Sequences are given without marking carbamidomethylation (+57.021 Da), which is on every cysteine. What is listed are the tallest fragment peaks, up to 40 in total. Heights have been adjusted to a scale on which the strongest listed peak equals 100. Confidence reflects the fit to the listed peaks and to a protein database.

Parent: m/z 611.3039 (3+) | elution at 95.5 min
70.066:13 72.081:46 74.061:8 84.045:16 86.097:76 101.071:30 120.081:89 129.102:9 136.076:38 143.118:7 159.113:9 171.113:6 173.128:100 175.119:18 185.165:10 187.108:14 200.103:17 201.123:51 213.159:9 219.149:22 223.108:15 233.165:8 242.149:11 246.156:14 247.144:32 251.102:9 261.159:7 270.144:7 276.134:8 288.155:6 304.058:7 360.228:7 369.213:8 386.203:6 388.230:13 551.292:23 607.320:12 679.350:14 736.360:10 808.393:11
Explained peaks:
175.12 → y1 +R
388.23 → y3 +NV
551.29 → y4 +Y
679.35 → y5 +Q
808.39 → y6 +E
201.12 → b2 +TV
288.16 → b3 +S
270.14 → b3-H2O
369.21 → b4-H2O
74.06 → a1
173.13 → a2
143.12 → int VA-CO
159.11 → int VS-CO
171.11 → int VA
187.11 → int VS
200.10 → int AQ
276.13 → int FQ
386.20 → int SVAQ
72.08 → V immonium
84.05 → E-H2O immonium
101.07 → Q immonium
120.08 → F immonium
136.08 → Y immonium
ID: TVSVAQYFQEQYNVR
Probability: 99%
PTMs: none
Theoretical neutral mass: 1830.8901 Da
Explained intensity: 67%
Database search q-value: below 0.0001
Species: Cryptococcus neoformans
Precursor neutral mass: 1830.890 Da
Residues whose order the peaks leave open: T1-V2, V4-Q9, N13-V14

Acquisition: The sample comes from Cryptococcus neoformans VNI. The sample: strain: clinical isolate 2807 (VNI); material: cytoplasmic protein extract of yeast cells; medium: minimal medium. The digestion used trypsin. The experiment used Q Exactive HF as its mass spectrometer.